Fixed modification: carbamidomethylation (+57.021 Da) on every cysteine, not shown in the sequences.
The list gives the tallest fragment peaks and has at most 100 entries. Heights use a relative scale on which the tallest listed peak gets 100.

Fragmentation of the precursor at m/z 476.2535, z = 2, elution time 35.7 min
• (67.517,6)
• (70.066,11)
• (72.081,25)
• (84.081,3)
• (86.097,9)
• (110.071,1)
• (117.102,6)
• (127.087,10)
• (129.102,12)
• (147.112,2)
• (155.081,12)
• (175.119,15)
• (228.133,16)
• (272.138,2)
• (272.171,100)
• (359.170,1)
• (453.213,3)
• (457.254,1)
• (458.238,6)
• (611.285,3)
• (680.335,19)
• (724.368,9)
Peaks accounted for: y1 +R = 175.12; y2 +P = 272.17; y5 +SHD = 611.29; y6 +L = 724.37; b2 +VQ = 228.13; b6 = 680.34; P immonium = 70.07; V immonium = 72.08; L/I immonium = 86.10; H immonium = 110.07
Ranking:
* VQLSHDPR	secure, 98%
Precursor error: -1.0 ppm | Protein: Toxin secretion ATP-binding protein (paxB, Q88RG3) | Observed mass: 950.492 Da

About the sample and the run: Taxon: Pseudomonas putida KT2440. Sample conditions: strain: PaW85 (KT2440 isogenic); material: whole cells; genotype: wild type; medium: M9 glucose + casamino acids; time: mid-log phase. Protease for the digest: trypsin. Analysis was carried out on LTQ Orbitrap XL.